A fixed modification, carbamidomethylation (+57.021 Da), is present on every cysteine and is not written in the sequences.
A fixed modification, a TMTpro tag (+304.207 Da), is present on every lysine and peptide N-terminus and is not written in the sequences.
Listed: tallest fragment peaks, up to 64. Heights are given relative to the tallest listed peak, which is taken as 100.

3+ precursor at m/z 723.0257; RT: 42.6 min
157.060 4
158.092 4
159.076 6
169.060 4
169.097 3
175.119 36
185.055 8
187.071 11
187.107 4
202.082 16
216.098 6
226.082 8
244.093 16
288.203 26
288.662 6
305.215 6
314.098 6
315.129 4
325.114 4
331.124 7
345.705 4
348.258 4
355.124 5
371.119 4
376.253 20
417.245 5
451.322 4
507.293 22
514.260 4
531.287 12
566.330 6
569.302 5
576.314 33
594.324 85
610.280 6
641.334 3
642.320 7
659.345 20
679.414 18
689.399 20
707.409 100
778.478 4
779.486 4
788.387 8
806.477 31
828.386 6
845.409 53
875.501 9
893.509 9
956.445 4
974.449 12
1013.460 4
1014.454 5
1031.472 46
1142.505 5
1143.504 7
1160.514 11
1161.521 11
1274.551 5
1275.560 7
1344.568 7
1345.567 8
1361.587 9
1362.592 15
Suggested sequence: AMSLVSNEGEGEQNEIR
Estimated probability: 99%
Other candidates: nothing close
Molecular formula: C82[13C]7H148N24[15N]2O34S; Protein: Inositol 1,4,5-trisphosphate-gated calcium channel ITPR3 (ITPR3, Q14573); Taxon: Homo sapiens; Measured neutral mass: 2166.055 Da; Order taken from the database: none
Assignments:
707.409,b4
594.324,b3
845.409,y7
1031.472,y9
175.119,y1
576.314,b3-18
806.477,b5
288.203,y2
507.293,b2
659.345,y5
689.399,b4-18
376.253,b1
679.414,a4
244.093,int(NE)
202.082,int(SN)
1362.592,y12 iso1
531.287,y4
974.449,y8
1161.521,y10 iso1
187.071,int(EG)
1160.514,y10
875.501,b6-18
893.509,b6
1361.587,y12
1345.567,y12-17 iso1
226.082,int(NE-18)
788.387,y6
642.320,y5-17
1344.568,y12-17
1275.560,y11 iso1
331.124,int(SNE)
828.386,y7-17
566.330,a3
305.215,intact tag
159.076,int(EG-28)
216.098,int(NE-28)
1274.551,y11
1014.454,y9-17
1142.505,y10-18
417.245,y3
158.092,y1-17
956.445,y8-18
169.060,int(EG-18)
348.258,a1
514.260,y4-17
778.478,a5
1013.460,y9-18
187.107,int(VS)
315.129,int(GEQ)
641.334,y5-18
169.097,int(VS-18)

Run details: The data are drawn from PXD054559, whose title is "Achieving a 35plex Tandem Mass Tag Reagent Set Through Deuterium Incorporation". Derived from Homo sapiens. The proteins had been digested by trypsin. Fragmented using HCD.